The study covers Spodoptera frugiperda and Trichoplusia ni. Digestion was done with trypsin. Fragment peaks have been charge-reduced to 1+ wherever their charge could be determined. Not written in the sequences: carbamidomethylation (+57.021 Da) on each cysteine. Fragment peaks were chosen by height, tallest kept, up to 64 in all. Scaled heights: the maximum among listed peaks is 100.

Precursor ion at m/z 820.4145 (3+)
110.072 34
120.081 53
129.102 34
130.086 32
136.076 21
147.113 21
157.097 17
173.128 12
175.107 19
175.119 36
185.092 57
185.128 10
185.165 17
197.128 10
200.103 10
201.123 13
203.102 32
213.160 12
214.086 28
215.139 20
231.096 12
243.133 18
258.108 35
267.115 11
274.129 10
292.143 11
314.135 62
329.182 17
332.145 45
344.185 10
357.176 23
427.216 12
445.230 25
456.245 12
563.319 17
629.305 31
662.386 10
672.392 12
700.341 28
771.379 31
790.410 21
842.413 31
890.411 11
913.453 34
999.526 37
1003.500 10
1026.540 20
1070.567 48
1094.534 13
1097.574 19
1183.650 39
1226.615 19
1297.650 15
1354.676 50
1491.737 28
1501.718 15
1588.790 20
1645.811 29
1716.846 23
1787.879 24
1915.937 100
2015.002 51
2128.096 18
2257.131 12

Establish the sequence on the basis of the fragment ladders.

The uncharged mass of the precursor at m/z 820.4145 (3+) is 2458.222 Da.

Beginning at water plus a proton (19.018), read the y ions from the C-terminus:
y1 175.119: +156.101 = R
y(n) 629.305: +454.186 = a gap, not read here
y(n) 700.341: +71.036 = A
y(n) 771.379: +71.038 = A
y(n) 842.413: +71.034 = A
y(n) 913.453: +71.040 = A
y(n) 1026.540: +113.087 = L/I
y(n) 1097.574: +71.034 = A
y(n) 1226.615: +129.041 = E
y(n) 1297.650: +71.035 = A
y(n) 1354.676: +57.026 = G
y(n) 1491.737: +137.061 = H
y(n) 1588.790: +97.053 = P
y(n) 1645.811: +57.021 = G
y(n) 1716.846: +71.035 = A
y(n) 1787.879: +71.033 = A
y(n) 1915.937: +128.058 = a gap, perhaps Q, or A + G
y(n) 2015.002: +99.065 = V
y(n) 2128.096: +113.094 = L/I
y(n) 2257.131: +129.035 = E
From the last y ion to the intact peptide (MH+): 202.10 = a gap consistent with T + T

From a start of one proton (1.007), the b ions read from the N-terminal end:
b2 203.102: +202.095 = a gap, perhaps A + M, or T + T
b3 332.145: +129.043 = E
b4 445.230: +113.085 = L/I

Result: [202.095]ELV[128.058]AAGPHGAEALAAAA[454.186]R, incomplete where a mass is shown. Mass does not tell L from I, so L stands for either.

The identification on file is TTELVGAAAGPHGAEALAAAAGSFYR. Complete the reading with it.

TT accounts for the 202.095 gap (calc. 202.095).
GA accounts for the 128.058 gap (calc. 128.059).
GSFY accounts for the 454.186 gap (calc. 454.185).
Its calculated mass is 2458.224 Da, and the precursor gives 2458.222.

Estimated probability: 99%
Identified fragments: 110.072 H immonium, 120.081 F immonium, 129.102 int VG-CO, 136.076 Y immonium, 157.097 int VG, 175.107 a2, 175.119 y1, 185.092 b2-H2O, 185.128 int AL, 185.165 int LV-CO, 200.103 int GAA, 203.102 b2, 213.160 int LV, 215.139 int EL-CO, 231.096 int TE, 243.133 int EL, 258.108 int GAE, 314.135 b3-H2O, 332.145 b3, 344.185 int TEL, 427.216 b4-H2O, 445.230 b4, 629.305 y5, 700.341 y6, 771.379 y7, 842.413 y8, 913.453 y9, 1026.540 y10, 1097.574 y11, 1226.615 y12, 1297.650 y13, 1354.676 y14, 1491.737 y15, 1588.790 y16, 1645.811 y17, 1716.846 y18, 1787.879 y19, 1915.937 y21, 2015.002 y22, 2128.096 y23, 2257.131 y24